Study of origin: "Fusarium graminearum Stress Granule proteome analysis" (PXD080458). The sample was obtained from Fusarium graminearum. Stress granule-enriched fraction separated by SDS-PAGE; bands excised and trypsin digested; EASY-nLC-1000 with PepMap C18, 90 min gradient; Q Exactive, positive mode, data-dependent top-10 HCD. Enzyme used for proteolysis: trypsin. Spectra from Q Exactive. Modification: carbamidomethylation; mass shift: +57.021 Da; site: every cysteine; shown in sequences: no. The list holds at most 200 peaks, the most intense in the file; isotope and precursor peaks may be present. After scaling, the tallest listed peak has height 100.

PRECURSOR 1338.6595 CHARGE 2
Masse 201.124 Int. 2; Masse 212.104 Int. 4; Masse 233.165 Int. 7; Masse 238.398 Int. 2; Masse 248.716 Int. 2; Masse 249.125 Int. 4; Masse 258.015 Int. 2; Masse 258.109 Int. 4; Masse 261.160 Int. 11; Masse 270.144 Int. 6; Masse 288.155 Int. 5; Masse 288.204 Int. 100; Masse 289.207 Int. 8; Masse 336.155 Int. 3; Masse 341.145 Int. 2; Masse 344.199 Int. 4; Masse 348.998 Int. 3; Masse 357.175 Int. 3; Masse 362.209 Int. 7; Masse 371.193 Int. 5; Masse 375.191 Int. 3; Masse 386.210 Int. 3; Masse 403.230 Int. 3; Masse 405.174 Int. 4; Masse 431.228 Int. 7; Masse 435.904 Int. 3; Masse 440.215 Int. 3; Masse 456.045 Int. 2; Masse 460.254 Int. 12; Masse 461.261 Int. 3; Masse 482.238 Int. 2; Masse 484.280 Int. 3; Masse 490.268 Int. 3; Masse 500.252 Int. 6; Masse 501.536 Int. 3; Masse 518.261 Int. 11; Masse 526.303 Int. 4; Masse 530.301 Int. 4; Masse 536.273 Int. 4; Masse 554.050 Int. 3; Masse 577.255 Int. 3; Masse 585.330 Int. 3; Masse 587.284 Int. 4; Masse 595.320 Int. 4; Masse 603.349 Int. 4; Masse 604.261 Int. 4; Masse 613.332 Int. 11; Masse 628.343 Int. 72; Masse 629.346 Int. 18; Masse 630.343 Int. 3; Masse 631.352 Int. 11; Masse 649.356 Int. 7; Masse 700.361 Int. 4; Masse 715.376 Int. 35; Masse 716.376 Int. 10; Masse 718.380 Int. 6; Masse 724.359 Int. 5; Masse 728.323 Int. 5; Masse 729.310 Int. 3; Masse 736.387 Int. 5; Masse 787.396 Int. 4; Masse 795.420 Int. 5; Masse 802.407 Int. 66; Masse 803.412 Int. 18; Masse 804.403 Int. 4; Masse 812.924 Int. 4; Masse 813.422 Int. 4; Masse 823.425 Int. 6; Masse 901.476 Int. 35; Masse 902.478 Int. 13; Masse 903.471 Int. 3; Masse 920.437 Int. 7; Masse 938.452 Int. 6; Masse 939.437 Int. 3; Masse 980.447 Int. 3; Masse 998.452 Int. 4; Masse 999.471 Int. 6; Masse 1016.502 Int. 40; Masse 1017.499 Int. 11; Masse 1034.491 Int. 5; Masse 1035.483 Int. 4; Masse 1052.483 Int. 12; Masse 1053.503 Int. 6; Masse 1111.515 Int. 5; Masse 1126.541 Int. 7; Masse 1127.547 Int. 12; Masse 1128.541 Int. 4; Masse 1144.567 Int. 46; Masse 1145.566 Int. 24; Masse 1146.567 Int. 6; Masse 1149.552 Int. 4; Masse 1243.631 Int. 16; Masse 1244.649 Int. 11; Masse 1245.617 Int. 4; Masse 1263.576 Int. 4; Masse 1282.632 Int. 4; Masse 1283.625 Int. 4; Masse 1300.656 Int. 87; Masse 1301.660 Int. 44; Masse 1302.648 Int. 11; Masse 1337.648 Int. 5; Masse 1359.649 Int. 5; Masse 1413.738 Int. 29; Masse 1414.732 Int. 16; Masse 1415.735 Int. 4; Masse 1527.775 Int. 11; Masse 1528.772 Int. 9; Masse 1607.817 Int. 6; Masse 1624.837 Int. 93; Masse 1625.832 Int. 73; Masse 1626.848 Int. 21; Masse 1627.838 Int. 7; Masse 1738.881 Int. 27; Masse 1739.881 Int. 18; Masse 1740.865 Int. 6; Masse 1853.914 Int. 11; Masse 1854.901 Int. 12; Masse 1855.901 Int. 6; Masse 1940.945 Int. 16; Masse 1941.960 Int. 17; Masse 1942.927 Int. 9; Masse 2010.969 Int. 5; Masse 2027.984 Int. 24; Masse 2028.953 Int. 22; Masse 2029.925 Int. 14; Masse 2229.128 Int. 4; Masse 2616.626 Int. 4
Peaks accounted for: 288.204 (y2 +IR), 403.230 (y3 +D), 460.254 (y4 +G), 628.343 (y6 +PA), 715.376 (y7 +S), 802.407 (y8 +S), 901.476 (y9 +V), 1016.502 (y10 +D), 1144.567 (y11 +Q), 1243.631 (y12 +V), 1300.656 (y13 +G), 1413.738 (y14 +L), 1527.775 (y15 +N), 1624.837 (y16 +P), 812.924 (y16++), 1738.881 (y17 +N), 1853.914 (y18 +D), 1940.945 (y19 +S), 2027.984 (y20 +S), 261.160 (b2 +LF), 362.209 (b3 +T), 536.273 (b5 +SS), 649.356 (b6 +L), 736.387 (b7 +S), 823.425 (b8 +S), 938.452 (b9 +D), 1052.483 (b10 +N), 1149.552 (b11 +P), 1263.576 (b12 +N), 386.210 (y3-NH3), 999.471 (y10-NH3), 1126.541 (y11-H2O), 1127.547 (y11-NH3), 1282.632 (y13-H2O), 1283.625 (y13-NH3), 1607.817 (y16-NH3), 804.403 (y16-NH3++), 2010.969 (y20-NH3), 344.199 (b3-H2O), 431.228 (b4-H2O), 518.261 (b5-H2O), 631.352 (b6-H2O), 718.380 (b7-H2O), 920.437 (b9-H2O), 1034.491 (b10-H2O), 1359.649 (b13-NH3), 233.165 (a2), 201.124 (int SL), 212.104 (int NP), 249.125 (int FT), 270.144 (int SSL-H2O), 288.155 (int SSL), 336.155 (int FTS), 341.145 (int PAGD), 371.193 (int VSSP), 375.191 (int SSLS), 289.207 (y2 M+1), 461.261 (y4 M+1), 629.346 (y6 M+1), 716.376 (y7 M+1), 803.412 (y8 M+1), 813.422 (y16++ M+1), 902.478 (y9 M+1), 1017.499 (y10 M+1), 1128.541 (y11-NH3 M+1), 1145.566 (y11 M+1), 1146.567 (y11 M+2), 1301.660 (y13 M+1), 1414.732 (y14 M+1), 1415.735 (y14 M+2), 1528.772 (y15 M+1), 1625.832 (y16 M+1), 1626.848 (y16 M+2), 1627.838 (y16 M+3), 1739.881 (y17 M+1), 1941.960 (y19 M+1)
Shortlist: {"LFTSSLSSDNPNLGVQDVSSPAGDIR": "99%"}
Modifications: none; Formula: C113H182N32O43; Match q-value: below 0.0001; Protein's organism: Gibberella zeae; Precursor neutral mass: 2675.304 Da; Order not shown by the fragments: L1-F2, P21-A22, I25-R26